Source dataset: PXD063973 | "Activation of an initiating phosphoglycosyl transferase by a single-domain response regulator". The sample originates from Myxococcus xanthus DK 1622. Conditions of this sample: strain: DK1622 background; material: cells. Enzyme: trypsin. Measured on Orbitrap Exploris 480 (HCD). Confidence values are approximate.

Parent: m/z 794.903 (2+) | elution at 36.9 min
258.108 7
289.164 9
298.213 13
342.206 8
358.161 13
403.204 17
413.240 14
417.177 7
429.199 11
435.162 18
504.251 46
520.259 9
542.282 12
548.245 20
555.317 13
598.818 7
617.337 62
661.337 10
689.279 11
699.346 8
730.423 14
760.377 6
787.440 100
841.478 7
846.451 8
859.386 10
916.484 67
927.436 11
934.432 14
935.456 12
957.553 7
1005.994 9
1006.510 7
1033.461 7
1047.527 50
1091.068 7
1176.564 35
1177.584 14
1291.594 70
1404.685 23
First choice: ALLDEMEGLLTNNR
Confidence in the match: very high
Lower-ranked matches: none in contention
Mods: none
Formula: C66H113N19O24S
Theoretical neutral mass: 1587.7927 Da
Matched intensity: 70%
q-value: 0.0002
Protein match: NADH-quinone oxidoreductase subunit D (nuoD, Q1D8S7)
Position in protein: 205-218
Observed mass: 1587.791 Da
Termini: one end was not made by the enzyme
Labelled peaks:
mz,ion
787.440,y7
1291.594,y11
916.484,y8
617.337,y5
1047.527,y9
504.251,y4
1176.564,y10
1404.685,y12
403.204,y3
730.423,y6
413.240,b4
358.161,int. LDE
298.213,b3
542.282,b5
859.386,b8
289.164,y2